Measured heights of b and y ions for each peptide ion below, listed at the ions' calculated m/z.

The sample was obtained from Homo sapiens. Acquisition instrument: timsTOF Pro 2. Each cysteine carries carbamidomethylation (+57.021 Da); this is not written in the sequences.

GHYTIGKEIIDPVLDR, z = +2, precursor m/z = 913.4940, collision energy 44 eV
358.1510 22 b_3
572.2827 38 b_5
599.3511 88 y_5
629.3042 31 b_6
714.3781 100 y_6
757.3992 55 b_7
827.4622 31 y_7
886.4418 33 b_8
940.5462 8 y_8
999.5258 31 b_9
1197.6837 41 y_10
1227.6368 15 b_11
1254.7052 43 y_11
1468.8369 23 y_13

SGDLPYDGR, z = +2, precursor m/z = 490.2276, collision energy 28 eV
232.1404 35 y_2
260.0877 100 b_3
373.1718 23 b_4
510.2307 22 y_4
607.2834 81 y_5
633.2878 17 b_6
720.3675 26 y_6
835.3945 27 y_7
892.4159 37 y_8

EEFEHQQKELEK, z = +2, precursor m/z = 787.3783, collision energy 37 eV
276.1554 95 y_2
518.2820 68 y_4
800.3210 69 b_6
902.4942 98 y_7
928.3795 100 b_7
1056.4745 98 b_8
1168.5957 87 y_9

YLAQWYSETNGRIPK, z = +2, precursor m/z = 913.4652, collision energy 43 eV
476.2504 44 b_4
684.4152 44 y_6
785.4628 36 y_7
825.3930 42 b_6
912.4250 100 b_7
914.5054 45 y_8
1001.5374 83 y_9
1142.5153 27 b_9
1164.6007 52 y_10
1582.7649 37 b_13

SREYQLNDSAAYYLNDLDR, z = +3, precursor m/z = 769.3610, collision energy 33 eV
290.1459 46 y_2
373.1956 100 y_6++
403.2299 23 y_3
454.7273 58 y_7++
518.2569 29 y_4
536.2463 80 b_4
536.2589 44 y_8++
547.2491 62 b_9++
571.7775 4 y_9++
582.7676 65 b_10++
618.2862 44 b_11++
632.2998 37 y_5
664.3049 32 b_5
699.8179 64 b_12++
745.3839 36 y_6
777.3890 45 b_6
781.3495 81 b_13++
885.9183 60 y_15++
891.4319 28 b_7
908.4472 48 y_7
952.4265 52 b_16++
967.4500 43 y_16++
1006.4589 20 b_8
1071.5105 20 y_8
1093.4908 33 b_9
1142.5476 20 y_9
1164.5280 60 b_10
1213.5848 25 y_10
1235.5651 39 b_11
1398.6284 29 b_12
1561.6918 49 b_13

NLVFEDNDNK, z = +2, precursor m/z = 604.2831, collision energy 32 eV
228.1343 22 b_2
261.1557 35 y_2
327.2027 55 b_3
490.2256 31 y_4
605.2526 20 y_5
718.3406 29 b_6
734.2952 28 y_6
881.3635 100 y_7
947.4105 2 b_8
980.4319 39 y_8
1093.5160 38 y_9

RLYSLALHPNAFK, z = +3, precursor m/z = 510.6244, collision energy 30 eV
294.1812 37 y_2
357.1901 48 y_6++
409.2502 42 b_7++
413.7321 56 y_7++
433.2558 57 b_3
449.2507 39 y_8++
477.7796 61 b_8++
479.2613 13 y_4
520.2878 24 b_4
576.3140 73 y_5
583.3275 69 b_10++
618.8460 74 b_11++
633.3719 56 b_5
687.3824 33 y_12++
692.3802 64 b_12++
704.4090 84 b_6
713.3729 49 y_6
817.4930 100 b_7
826.4570 10 y_7
897.4941 30 y_8
954.5519 47 b_8

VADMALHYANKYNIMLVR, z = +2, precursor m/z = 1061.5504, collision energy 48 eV
738.3604 87 b_7
745.4389 100 y_6
901.4236 75 b_8
908.5023 41 y_7
972.4608 88 b_9
1150.6401 88 y_9

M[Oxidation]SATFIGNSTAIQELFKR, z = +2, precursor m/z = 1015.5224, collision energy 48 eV
407.1595 53 b_4
554.2279 34 b_5
667.3120 39 b_6
692.4090 46 y_5
820.4676 44 y_6
838.3763 20 b_8
933.5516 100 y_7
1004.5887 41 y_8
1097.4932 43 b_11
1105.6365 36 y_9
1192.6685 38 y_10
1210.5773 27 b_12
1306.7114 12 y_11
1363.7328 24 y_12
1476.8169 31 y_13
1623.8854 39 y_14

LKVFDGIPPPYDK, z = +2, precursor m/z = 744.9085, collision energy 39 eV
242.1863 37 b_2
341.2547 59 b_3
488.3231 26 b_4
522.2559 100 y_4
603.3501 50 b_5
619.3086 53 y_5
660.3715 44 b_6
716.3614 50 y_6
773.4556 40 b_7
886.4669 44 y_8
967.5612 33 b_9
1001.4938 20 y_9
1148.5623 39 y_10
1227.6772 31 b_11
1247.6306 49 y_11

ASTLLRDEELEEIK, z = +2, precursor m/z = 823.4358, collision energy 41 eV
260.1969 78 y_2
642.3933 79 b_6
757.4203 72 b_7
1004.4783 19 y_8
1015.5055 72 b_9
1128.5895 32 b_10
1257.6321 85 b_11
1386.6747 29 b_12
1499.7588 100 b_13

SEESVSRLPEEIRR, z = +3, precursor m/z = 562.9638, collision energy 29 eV
346.1245 100 b_3
573.3467 68 y_4
671.3835 71 y_11++
735.9048 81 y_12++
888.4421 70 b_8
1114.5375 52 b_10